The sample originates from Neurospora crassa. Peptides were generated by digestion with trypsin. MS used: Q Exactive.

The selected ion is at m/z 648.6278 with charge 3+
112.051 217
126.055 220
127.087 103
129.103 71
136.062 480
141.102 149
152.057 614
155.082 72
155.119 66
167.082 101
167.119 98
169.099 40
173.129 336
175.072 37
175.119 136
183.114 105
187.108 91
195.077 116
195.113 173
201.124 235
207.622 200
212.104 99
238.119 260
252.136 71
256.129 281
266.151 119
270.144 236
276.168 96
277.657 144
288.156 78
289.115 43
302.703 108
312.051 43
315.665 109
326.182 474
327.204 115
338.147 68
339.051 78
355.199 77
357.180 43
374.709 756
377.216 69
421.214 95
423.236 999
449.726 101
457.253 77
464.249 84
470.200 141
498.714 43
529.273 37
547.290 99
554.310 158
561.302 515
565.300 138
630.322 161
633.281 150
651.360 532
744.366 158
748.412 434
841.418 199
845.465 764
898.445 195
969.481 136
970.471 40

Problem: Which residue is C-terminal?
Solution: Arginine, i.e. R.

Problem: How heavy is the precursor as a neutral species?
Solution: 1942.862 Da, where the mass equals 3 times (m/z − 1.00728).

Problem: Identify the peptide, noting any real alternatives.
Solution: {"ISSISSNSTAGPNS[+79.9663]PSTTR": "confident"}

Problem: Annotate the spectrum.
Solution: y1 175.12, y2 276.17, y3 377.22, y4 464.25, y5 561.30, y8 2+ 470.20, y9 2+ 498.71, b2 201.12, b3 288.16, y6-H3PO4 630.32, y6-H3PO4 2+ 315.67, y7-H3PO4 744.37, y8-H3PO4 841.42, y8-H3PO4 2+ 421.21, y9-H3PO4 898.45, y9-H3PO4 2+ 449.73, y10-H3PO4 969.48, b2-H2O 183.11, b3-H2O 270.14, a2 173.13, int(SSN) 289.12

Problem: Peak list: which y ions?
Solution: y1, y2, y3, y4, y5, y8 and y9.

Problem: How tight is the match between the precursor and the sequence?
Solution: The theoretical value, m/z 648.6284, yields a relative error of -0.9 ppm.

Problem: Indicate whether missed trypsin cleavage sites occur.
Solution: Missed cleavages: none.